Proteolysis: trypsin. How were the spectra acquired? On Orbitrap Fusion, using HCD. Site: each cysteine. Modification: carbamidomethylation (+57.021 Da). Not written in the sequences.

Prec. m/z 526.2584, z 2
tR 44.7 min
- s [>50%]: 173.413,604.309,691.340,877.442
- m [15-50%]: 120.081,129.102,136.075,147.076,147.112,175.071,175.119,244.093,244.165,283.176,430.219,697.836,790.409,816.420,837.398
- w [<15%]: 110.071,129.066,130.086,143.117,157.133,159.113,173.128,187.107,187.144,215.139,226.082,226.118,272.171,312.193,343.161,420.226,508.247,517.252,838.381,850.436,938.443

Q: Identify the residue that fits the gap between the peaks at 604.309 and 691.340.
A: The peaks are 87.031 apart, matching serine (S) with residue mass 87.032.

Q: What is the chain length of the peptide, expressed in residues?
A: Residue count: 10.

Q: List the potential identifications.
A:
  SSSVSPSSWK (secure)

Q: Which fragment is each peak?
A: 691.340 y6 | 604.309 y5 | 877.442 y8 | 129.102 y1-H2O | 790.409 y7 | 244.093 b3-H2O | 430.219 y8-H2O++ | 147.112 y1 | 147.076 a2 | 175.071 b2 | 130.086 y1-NH3 | 343.161 b4-H2O | 187.107 internal-SV | 159.113 internal-SV-CO | 517.252 prec-H2O++ | 420.226 y3

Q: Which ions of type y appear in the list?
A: y1, y3, y5, y6, y7 and y8.

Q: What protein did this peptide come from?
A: Chromosome alignment-maintaining phosphoprotein 1 (CHAMP1, Q96JM3), residues 372 to 381.

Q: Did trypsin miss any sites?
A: No missed cleavages.